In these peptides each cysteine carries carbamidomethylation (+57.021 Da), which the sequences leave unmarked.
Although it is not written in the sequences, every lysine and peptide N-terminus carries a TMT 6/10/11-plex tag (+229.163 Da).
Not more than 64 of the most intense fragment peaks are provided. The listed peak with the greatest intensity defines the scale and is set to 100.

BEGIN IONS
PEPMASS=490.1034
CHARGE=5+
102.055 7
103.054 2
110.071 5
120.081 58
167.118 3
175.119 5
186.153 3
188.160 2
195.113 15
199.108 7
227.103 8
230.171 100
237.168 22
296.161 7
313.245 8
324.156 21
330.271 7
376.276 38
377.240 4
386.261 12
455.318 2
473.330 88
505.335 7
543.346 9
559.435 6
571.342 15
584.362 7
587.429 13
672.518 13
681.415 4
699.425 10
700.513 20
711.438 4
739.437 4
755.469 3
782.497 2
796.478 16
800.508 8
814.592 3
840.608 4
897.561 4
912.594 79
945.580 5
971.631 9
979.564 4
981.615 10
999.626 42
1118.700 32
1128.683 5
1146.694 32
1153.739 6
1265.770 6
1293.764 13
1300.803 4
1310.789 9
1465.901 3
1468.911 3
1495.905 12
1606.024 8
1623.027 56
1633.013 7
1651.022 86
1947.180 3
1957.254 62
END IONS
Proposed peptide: KLPDSFFKPPEPK, 99%
Modified residues: only the fixed ones; Chemical formula: C106[13C]16H192N20[15N]4O27; Precursor error: -0.0 ppm; Bonds covered: 10 of 12; Organism: Homo sapiens
Ion assignments:
whole tag 230.171
y2 473.330
b8 1651.022
b4 912.594
imm(F) 120.081
a8 1623.027
b5 999.626
y1 376.276
a6 1118.700
b6 1146.694
y2(2+) 237.168
int. PPE 324.156
b2 700.513
y5 796.478
int. PP 195.113
a2 672.518
b1 587.429
b7 1293.764
b5-H2O 981.615
y4 699.425
a5 971.631
int. PE 227.103
y3-H2O 584.362
imm(E) 102.055
int. PE-CO 199.108
int. FK 505.335
b8-H2O 1633.013
a7 1265.770
a1 559.435
y6 1153.739
b6-H2O 1128.683
y7 1300.803
y4-H2O 681.415
int. SFFK 739.437
int. PP-CO 167.118
y2-H2O 455.318

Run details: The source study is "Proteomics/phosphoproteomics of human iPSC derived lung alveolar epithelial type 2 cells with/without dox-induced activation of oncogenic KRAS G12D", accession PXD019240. The sample was taken from Homo sapiens. Digested with trypsin. What were the spectra measured on? Q Exactive HF-X. Note that fragments of known charge are reported as if singly charged.